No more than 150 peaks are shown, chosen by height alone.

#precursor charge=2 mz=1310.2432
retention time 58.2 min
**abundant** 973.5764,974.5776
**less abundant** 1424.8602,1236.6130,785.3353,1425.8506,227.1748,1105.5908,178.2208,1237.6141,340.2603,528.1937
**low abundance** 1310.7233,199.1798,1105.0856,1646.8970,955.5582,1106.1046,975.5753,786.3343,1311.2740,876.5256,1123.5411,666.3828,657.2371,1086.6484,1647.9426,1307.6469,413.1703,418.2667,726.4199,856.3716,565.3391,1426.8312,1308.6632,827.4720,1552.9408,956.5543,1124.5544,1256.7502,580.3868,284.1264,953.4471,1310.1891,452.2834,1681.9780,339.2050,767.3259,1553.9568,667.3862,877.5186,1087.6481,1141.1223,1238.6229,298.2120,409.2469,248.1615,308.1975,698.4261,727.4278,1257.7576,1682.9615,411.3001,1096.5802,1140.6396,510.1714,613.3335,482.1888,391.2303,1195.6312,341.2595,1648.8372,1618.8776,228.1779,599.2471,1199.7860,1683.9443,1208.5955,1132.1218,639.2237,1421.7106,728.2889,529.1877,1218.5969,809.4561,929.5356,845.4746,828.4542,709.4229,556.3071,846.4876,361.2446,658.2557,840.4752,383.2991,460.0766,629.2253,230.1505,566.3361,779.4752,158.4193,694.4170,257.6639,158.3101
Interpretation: LLLAPGEEDEKPAGLIPPLTFGLTK
Probability: 99%
Mods: none
Chemical formula: C122H199N27O36
Calculated monoisotopic mass: 2618.4571 Da
Precursor mass error: +5.6 ppm
Measured neutral mass: 2618.472 Da
Residues whose order the peaks leave open: P5-E7, E8-D9, P12-A13, G14-L15, T24-K25
Fragment matches: {"199.18": "a2", "227.17": "b2", "228.18": "b2 M+1", "230.15": "y2-H2O", "248.16": "y2", "284.13": "PGE internal", "298.21": "LLA internal", "308.20": "IPP internal", "339.21": "LAPG internal", "340.26": "b3", "361.24": "y3", "409.25": "PPLT internal", "411.30": "b4", "413.17": "PGEE internal", "418.27": "y4", "528.19": "PGEED internal", "565.34": "y5", "613.33": "PPLTFG internal", "657.24": "PGEEDE internal", "666.38": "y6", "667.39": "y6 M+1", "694.42": "b7", "779.48": "y7", "876.53": "y8", "955.56": "y9-H2O", "956.55": "y9-H2O M+1", "973.58": "y9", "974.58": "y9 M+1", "975.58": "y9 M+2", "1086.65": "y10", "1087.65": "y10 M+1", "1096.58": "y21-NH3 2+", "1105.09": "y21 2+", "1105.59": "y21 2+ M+1", "1195.63": "b11", "1256.75": "y12", "1257.76": "y12 M+1", "1424.86": "y14", "1552.94": "y15", "1553.96": "y15 M+1", "1646.90": "b16", "1681.98": "y16"}

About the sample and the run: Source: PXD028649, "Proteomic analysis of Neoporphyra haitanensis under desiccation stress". The material is from Pyropia haitanensis. Sample details: material: thalli; treatment: hydrated (control). Peptides were produced with trypsin as the protease. Fragmentation: HCD; instrument: Orbitrap Fusion Lumos.